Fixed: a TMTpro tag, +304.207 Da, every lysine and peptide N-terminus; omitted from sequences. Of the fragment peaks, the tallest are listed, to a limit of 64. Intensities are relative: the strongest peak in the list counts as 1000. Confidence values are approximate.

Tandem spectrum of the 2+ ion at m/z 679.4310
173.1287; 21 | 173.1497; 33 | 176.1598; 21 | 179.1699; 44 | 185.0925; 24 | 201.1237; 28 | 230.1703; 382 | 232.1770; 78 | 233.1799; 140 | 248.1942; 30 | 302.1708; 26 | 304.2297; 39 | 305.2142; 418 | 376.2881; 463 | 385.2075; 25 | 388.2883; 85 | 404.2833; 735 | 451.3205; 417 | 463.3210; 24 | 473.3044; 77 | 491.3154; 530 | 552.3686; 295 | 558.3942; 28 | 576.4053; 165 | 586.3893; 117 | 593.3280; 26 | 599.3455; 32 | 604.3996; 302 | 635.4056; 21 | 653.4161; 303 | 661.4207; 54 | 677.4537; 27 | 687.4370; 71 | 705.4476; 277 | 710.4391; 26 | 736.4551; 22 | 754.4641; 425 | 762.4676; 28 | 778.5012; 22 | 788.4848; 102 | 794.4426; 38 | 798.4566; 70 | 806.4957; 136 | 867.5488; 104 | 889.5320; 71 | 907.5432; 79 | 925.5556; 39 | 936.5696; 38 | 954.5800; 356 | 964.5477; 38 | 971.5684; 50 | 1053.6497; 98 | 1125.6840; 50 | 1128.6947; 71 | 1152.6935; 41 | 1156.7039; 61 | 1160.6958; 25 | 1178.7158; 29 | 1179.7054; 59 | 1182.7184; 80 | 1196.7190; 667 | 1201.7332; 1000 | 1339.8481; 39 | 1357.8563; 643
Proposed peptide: VSITTTK
Estimated confidence: 99%
Elemental formula: C48[13C]14H110N10[15N]4O18; Theoretical neutral mass: 1356.8474 Da; Error: +0.1 ppm; Intensity explained: 64%; Backbone bonds with an ion: 6 of 6; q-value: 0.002; Precursor neutral mass: 1356.847 Da
Peaks accounted for: 451.3205 y1 +K, 552.3686 y2 +T, 653.4161 y3 +T, 754.4641 y4 +T, 867.5488 y5 +I, 954.5800 y6 +S, 404.2833 b1 +V, 491.3154 b2 +S, 604.3996 b3 +I, 705.4476 b4 +T, 806.4957 b5 +T, 907.5432 b6 +T, 635.4056 y3-H2O, 736.4551 y4-H2O, 936.5696 y6-H2O, 473.3044 b2-H2O, 586.3893 b3-H2O, 687.4370 b4-H2O, 788.4848 b5-H2O, 889.5320 b6-H2O, 376.2881 a1, 463.3210 a2, 576.4053 a3, 677.4537 a4, 778.5012 a5, 1357.8563 p, 173.1287 int(SI-CO), 201.1237 int(SI), 302.1708 int(SIT), 305.2142 cleaved tag

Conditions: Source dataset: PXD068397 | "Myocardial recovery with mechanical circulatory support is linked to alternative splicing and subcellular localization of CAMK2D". Species: Homo sapiens. The proteins were cleaved with trypsin. MS instrument: Q Exactive HF-X. Fragment m/z values are singly charged equivalents where a charge could be assigned, and as recorded otherwise.